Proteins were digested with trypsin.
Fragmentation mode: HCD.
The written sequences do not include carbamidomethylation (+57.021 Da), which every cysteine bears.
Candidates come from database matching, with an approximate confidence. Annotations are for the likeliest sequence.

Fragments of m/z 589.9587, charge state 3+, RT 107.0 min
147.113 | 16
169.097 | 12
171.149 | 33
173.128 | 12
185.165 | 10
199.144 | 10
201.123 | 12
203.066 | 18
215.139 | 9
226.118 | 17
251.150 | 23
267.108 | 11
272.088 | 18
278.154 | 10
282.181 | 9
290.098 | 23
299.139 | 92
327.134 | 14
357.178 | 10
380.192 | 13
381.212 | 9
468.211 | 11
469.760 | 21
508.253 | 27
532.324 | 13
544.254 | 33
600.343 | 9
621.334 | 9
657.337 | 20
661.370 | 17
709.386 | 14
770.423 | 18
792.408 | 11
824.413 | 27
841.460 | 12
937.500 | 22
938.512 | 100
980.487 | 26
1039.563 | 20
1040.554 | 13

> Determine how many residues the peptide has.
15 residues long.

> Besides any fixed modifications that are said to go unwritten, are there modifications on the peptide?
No modification to report.

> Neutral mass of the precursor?
It comes to 1766.854 Da, via (m/z − 1.00728) × 3.

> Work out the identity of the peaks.
147.113 y1; 169.097 int. PA; 173.128 int. SL-CO; 201.123 int. SL; 203.066 int. SD; 215.139 int. LT; 251.150 int. LH; 267.108 int. HE; 272.088 int. SDS-H2O; 278.154 y2; 282.181 int. PAI; 290.098 int. SDS; 299.139 a2; 327.134 b2; 380.192 int. LHE; 469.760 y8++; 532.324 int. PAILH; 544.254 y4; 657.337 y5; 661.370 int. PAILHE; 770.423 y6; 841.460 y7; 938.512 y8; 1039.563 y9

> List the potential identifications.
YYSDSLTPAILHEMK [99%]

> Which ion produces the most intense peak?
The peak at m/z 938.512 is assigned to y8, which represents the last 8 residues (PAILHEMK), charge 1+.

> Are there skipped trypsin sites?
None.

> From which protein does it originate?
Adenylate cyclase (B9G79_17840, A0A1Z3NCW3, Bdellovibrio bacteriovorus), residues 227 to 241.

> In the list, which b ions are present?
b2.